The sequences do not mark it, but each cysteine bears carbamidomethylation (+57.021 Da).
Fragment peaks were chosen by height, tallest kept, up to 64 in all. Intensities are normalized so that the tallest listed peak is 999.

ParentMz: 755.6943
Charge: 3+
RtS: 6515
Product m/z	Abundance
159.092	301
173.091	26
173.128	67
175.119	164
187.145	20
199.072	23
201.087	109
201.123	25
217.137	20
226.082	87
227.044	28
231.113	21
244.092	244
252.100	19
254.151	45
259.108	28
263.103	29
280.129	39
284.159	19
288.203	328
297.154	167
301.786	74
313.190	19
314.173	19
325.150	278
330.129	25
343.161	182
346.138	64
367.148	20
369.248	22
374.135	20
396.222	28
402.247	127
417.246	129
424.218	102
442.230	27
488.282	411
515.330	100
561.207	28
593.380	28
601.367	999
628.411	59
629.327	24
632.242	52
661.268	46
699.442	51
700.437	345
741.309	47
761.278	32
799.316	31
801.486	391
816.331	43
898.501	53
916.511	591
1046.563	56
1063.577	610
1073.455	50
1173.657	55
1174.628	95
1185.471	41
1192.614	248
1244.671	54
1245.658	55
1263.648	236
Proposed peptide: ENVVDDSGWAEFDTVLAELR
Confidence: confident
Modifications: none; Monoisotopic mass: 2264.0597 Da; Precursor error: +0.6 ppm; Share of listed intensity explained: 81%; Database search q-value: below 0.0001; From protein: ubiquitinyl hydrolase 1 (SMACR_08750, A0A8S9A009); Order taken from the database: E1-N2, D5-G8
Assigned peaks:
159.09 → immonium W
173.09 → internal AE-CO
173.13 → internal TV-CO
175.12 → y1
201.09 → internal AE
201.12 → internal TV
226.08 → b2-H2O
244.09 → b2
263.10 → internal FD
288.20 → y2
313.19 → internal NVV
314.17 → internal VVD
325.15 → b3-H2O
330.13 → internal VDD
343.16 → b3
417.25 → y3
424.22 → b4-H2O
442.23 → b4
488.28 → y4
601.37 → y5
700.44 → y6
741.31 → b7-H2O
799.32 → b8-NH3
801.49 → y7
816.33 → b8
898.50 → y8-H2O
916.51 → y8
1063.58 → y9
1073.46 → b10
1185.47 → b11-NH3
1192.61 → y10
1245.66 → y11-H2O
1263.65 → y11

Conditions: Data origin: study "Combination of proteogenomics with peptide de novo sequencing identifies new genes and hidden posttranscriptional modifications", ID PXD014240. Sample source (organism): Sordaria macrospora. Conditions of this sample: strain: R19027 (wild type); genotype: wild type; genome: PRJNA391581; material: mycelium; time: 7 days; medium: BMM liquid medium; method: trypsin digestion, pH 8. The protein sample was treated with trypsin for digestion.